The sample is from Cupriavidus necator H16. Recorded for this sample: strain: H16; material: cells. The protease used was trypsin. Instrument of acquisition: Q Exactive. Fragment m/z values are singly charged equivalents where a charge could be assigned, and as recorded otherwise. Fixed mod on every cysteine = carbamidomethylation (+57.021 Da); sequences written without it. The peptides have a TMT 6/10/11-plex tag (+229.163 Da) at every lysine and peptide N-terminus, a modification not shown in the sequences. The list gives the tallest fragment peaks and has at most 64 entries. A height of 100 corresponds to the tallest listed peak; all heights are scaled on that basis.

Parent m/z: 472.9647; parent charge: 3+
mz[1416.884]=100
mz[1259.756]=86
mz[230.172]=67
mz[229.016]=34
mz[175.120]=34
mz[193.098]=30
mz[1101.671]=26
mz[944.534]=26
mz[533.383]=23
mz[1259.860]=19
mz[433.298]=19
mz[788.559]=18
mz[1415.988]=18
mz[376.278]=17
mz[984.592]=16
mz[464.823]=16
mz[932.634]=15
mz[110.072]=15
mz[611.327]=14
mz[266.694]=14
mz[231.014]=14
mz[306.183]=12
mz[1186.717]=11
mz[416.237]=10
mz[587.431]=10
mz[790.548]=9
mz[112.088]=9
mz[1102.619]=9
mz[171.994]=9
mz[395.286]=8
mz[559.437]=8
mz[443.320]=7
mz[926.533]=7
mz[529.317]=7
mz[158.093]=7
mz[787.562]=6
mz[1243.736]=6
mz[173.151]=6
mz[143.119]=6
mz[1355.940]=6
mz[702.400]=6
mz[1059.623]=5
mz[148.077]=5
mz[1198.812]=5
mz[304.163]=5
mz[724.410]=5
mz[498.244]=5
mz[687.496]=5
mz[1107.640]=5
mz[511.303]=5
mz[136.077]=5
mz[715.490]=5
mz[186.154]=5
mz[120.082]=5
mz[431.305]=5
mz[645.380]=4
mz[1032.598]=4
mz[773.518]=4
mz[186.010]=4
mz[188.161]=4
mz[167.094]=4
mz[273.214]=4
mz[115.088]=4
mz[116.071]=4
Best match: KQGPDGK
Confidence: probable, 90%
Molecular formula: C54[13C]12H112N13[15N]3O17 | Error: +1.2 ppm | Share of listed intensity explained: 29% | Backbone bonds with an ion: 5 of 6 | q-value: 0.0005 | Protein: Glutathione hydrolase proenzyme (ggt, Q0KCN2) | Location: 602-608 | Organism: Cupriavidus necator
Ions assigned:
mz[1416.884]=100 = precursor
mz[1259.756]=86 = n/a
mz[230.172]=67 = intact tag
mz[229.016]=34 = n/a
mz[175.120]=34 = n/a
mz[193.098]=30 = n/a
mz[1101.671]=26 = n/a
mz[944.534]=26 = n/a
mz[533.383]=23 = n/a
mz[1259.860]=19 = n/a
mz[433.298]=19 = y2
mz[788.559]=18 = n/a
mz[1415.988]=18 = n/a
mz[376.278]=17 = y1
mz[984.592]=16 = b5
mz[464.823]=16 = n/a
mz[932.634]=15 = n/a
mz[110.072]=15 = n/a
mz[611.327]=14 = n/a
mz[266.694]=14 = n/a
mz[231.014]=14 = n/a
mz[306.183]=12 = n/a
mz[1186.717]=11 = n/a
mz[416.237]=10 = n/a
mz[587.431]=10 = b1
mz[790.548]=9 = n/a
mz[112.088]=9 = n/a
mz[1102.619]=9 = n/a
mz[171.994]=9 = n/a
mz[395.286]=8 = n/a
mz[559.437]=8 = a1
mz[443.320]=7 = n/a
mz[926.533]=7 = n/a
mz[529.317]=7 = n/a
mz[158.093]=7 = n/a
mz[787.562]=6 = n/a
mz[1243.736]=6 = n/a
mz[173.151]=6 = n/a
mz[143.119]=6 = n/a
mz[1355.940]=6 = n/a
mz[702.400]=6 = y5
mz[1059.623]=5 = n/a
mz[148.077]=5 = n/a
mz[1198.812]=5 = n/a
mz[304.163]=5 = n/a
mz[724.410]=5 = n/a
mz[498.244]=5 = n/a
mz[687.496]=5 = a2
mz[1107.640]=5 = n/a
mz[511.303]=5 = n/a
mz[136.077]=5 = n/a
mz[715.490]=5 = b2
mz[186.154]=5 = n/a
mz[120.082]=5 = n/a
mz[431.305]=5 = n/a
mz[645.380]=4 = y4
mz[1032.598]=4 = n/a
mz[773.518]=4 = n/a
mz[186.010]=4 = n/a
mz[188.161]=4 = n/a
mz[167.094]=4 = n/a
mz[273.214]=4 = n/a
mz[115.088]=4 = n/a
mz[116.071]=4 = n/a